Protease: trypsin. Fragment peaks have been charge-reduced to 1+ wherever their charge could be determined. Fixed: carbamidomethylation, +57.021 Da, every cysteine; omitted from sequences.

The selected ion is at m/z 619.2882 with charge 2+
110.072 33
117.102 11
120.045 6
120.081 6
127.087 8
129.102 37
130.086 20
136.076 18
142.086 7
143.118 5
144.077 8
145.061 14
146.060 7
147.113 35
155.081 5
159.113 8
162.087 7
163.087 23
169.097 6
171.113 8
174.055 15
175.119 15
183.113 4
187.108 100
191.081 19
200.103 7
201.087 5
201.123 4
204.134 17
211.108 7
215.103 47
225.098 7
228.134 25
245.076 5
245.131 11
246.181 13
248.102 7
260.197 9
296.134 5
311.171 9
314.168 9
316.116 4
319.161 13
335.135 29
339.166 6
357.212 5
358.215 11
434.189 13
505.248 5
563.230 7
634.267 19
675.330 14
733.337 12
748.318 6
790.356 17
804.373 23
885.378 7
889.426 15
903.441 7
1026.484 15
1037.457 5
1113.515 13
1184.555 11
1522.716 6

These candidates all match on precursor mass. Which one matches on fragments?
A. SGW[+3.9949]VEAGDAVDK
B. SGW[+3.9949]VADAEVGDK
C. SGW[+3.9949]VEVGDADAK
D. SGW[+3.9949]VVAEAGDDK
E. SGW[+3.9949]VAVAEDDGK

Which one? E, SGW[+3.9949]VAVAEDDGK.

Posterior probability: 90%
What each peak is:
m/z 147.113: y1
m/z 204.134: y2
m/z 319.161: y3
m/z 434.189: y4
m/z 563.230: y5
m/z 634.267: y6
m/z 733.337: y7
m/z 903.441: y9
m/z 145.061: b2
m/z 335.135: b3
m/z 129.102: y1-H2O
m/z 130.086: y1-NH3
m/z 187.108: y2-NH3
m/z 316.116: int AED